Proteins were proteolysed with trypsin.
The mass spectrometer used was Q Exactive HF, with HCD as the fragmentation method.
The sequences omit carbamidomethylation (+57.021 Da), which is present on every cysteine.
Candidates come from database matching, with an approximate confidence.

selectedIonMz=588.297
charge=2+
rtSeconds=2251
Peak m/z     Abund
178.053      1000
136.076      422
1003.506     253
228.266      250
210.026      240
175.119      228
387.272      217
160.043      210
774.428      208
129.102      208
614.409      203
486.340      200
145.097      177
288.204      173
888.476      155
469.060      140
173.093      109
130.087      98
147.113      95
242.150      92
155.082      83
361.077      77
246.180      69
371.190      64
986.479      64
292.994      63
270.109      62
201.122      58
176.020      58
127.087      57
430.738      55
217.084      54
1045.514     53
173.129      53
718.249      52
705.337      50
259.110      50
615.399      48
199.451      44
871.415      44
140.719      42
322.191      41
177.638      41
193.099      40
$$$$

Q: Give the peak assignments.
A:
175.119,y(1) +R
288.204,y(2) +I
387.272,y(3) +V
486.340,y(4) +V
774.428,y(6) +CQ
888.476,y(7) +N
1003.506,y(8) +D
173.093,b(2) +AT
986.479,y(8)-NH3
155.082,b(2)-H2O
270.109,b(3)-H2O
145.097,a(2)

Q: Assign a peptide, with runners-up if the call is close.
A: ATDNCQVVIR
ID confidence: 0.99

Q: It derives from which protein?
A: Laminin subunit beta-2 (LOC112457466, A0A6J1Q2F6, Temnothorax curvispinosus), residues 985 to 994 (other genes whose proteins hold it: 1).

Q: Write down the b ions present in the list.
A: b2.